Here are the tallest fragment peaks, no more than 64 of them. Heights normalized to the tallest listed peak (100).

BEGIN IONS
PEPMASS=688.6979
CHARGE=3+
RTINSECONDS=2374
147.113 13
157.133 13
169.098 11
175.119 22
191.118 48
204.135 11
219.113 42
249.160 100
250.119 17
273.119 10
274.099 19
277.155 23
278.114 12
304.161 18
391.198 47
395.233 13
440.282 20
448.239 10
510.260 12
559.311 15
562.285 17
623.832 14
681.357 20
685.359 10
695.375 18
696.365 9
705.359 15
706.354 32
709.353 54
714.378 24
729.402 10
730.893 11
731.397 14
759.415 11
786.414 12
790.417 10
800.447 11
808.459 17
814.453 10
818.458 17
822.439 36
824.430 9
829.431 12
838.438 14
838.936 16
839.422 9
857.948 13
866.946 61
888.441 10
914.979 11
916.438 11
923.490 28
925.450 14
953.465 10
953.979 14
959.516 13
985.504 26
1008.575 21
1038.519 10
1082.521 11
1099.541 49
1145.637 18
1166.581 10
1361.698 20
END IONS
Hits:
1. FAIGSQVSEHSIIK(cam)DFTK (0.85)
Chemical formula: C93H146N24O29 | Calculated monoisotopic mass: 2063.0688 Da | Error: +1.5 ppm | Intensity explained: 37% | Bonds covered: 13 of 17 | Protein's organism: Homo sapiens | Observed mass: 2063.072 Da | Stretches of unproven order: F1-A2, S5-Q6, S11-I12, F16-T17
Explained peaks: 866.946 = y15++ | 191.118 = a2 | 219.113 = b2 | 923.490 = y16++ | 1008.575 = y8 | 681.357 = y11++ | 1361.698 = y11 | 695.375 = y5 | 1145.637 = y9 | 808.459 = y6 | 838.936 = y14++ M+1 | 731.397 = y12++ M+1 | 838.438 = y14++ | 857.948 = y15-H2O++ | 395.233 = y3 | 147.113 = y1 | 510.260 = y4 | 786.414 = y13-NH3++ | 829.431 = y14-H2O++ | 730.893 = y12++ | 914.979 = y16-NH3++ | 685.359 = b13++ | 790.417 = b8 | 273.119 = int. GSQ

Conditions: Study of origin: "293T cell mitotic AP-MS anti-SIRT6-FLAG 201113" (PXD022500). The origin of the sample is Homo sapiens. Conditions of this sample: strain: HEK293T; material: cells; treatment: paclitaxel (mitotic arrest); time: mitosis; medium: DMEM with 10% fetal bovine serum; extract: anti-FLAG immunoprecipitation, in-gel digest. Digestion was done with trypsin. The mass spectrometer used was Q Exactive HF, with HCD as the fragmentation method.